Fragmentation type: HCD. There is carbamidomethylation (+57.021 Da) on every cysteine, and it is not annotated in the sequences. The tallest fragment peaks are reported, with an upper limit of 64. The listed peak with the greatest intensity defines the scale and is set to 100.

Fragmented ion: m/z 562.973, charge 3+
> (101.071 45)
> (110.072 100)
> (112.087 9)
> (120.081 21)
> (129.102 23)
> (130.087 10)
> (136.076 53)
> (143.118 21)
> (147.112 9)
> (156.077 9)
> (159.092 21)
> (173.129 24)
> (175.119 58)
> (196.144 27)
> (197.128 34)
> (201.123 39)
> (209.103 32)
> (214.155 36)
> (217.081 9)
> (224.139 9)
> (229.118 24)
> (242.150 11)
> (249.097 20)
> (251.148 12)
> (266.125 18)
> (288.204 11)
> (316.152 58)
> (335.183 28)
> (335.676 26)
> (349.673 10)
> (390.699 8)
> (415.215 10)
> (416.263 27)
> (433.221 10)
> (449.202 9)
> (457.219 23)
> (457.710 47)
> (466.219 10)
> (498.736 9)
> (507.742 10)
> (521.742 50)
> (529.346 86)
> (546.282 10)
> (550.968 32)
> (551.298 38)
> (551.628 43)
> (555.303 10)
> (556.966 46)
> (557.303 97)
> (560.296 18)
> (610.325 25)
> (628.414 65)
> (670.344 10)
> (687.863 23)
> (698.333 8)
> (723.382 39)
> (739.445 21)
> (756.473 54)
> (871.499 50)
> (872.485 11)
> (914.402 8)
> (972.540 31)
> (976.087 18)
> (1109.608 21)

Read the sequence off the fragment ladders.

Precursor m/z 562.973, charge 3+, neutral mass 1685.897 Da.

y series read C-terminus first; origin at water plus a proton (19.018):
y1 175.119: +156.101 = R
y2 288.204: +113.085 = L/I
y3 416.263: +128.059 = Q
y4 529.346: +113.083 = L/I
y5 628.414: +99.068 = V
y6 756.473: +128.059 = Q
y7 871.499: +115.026 = D
y8 972.540: +101.041 = T
y9 1109.608: +137.068 = H
Mass difference, last y ion to MH+: 577.30 = a gap (residues unknown)

Result: <gap 577.30>HTDQVLQLR, incomplete where a mass is shown. Read L as L or I.

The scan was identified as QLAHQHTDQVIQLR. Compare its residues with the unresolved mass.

Gap 577.30 -> QLAHQ (577.297)
Whole peptide: calculated 1685.896 Da, measured 1685.897.

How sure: high
Ions assigned: 175.119 [y1], 288.204 [y2], 416.263 [y3], 529.346 [y4], 628.414 [y5], 756.473 [y6], 871.499 [y7], 972.540 [y8], 1109.608 [y9], 555.303 [y9^2], 687.863 [y11^2], 723.382 [y12^2], 242.150 [b2], 466.219 [b8^2], 739.445 [y6-NH3], 610.325 [y10-H2O^2], 224.139 [b2-H2O], 433.221 [b4-NH3], 560.296 [b5-H2O], 698.333 [b6-NH3], 349.673 [b6-NH3^2], 914.402 [b8-NH3], 457.219 [b8-H2O^2], 457.710 [b8-NH3^2], 521.742 [b9-NH3^2], 101.071 [a1], 214.155 [a2], 556.966 [precursor-H2O^3], 557.303 [precursor-NH3^3], 209.103 [internal-AH], 217.081 [internal-TD], 266.125 [internal-HQ], 110.072 [imm. H], 112.087 [imm. R-NH3]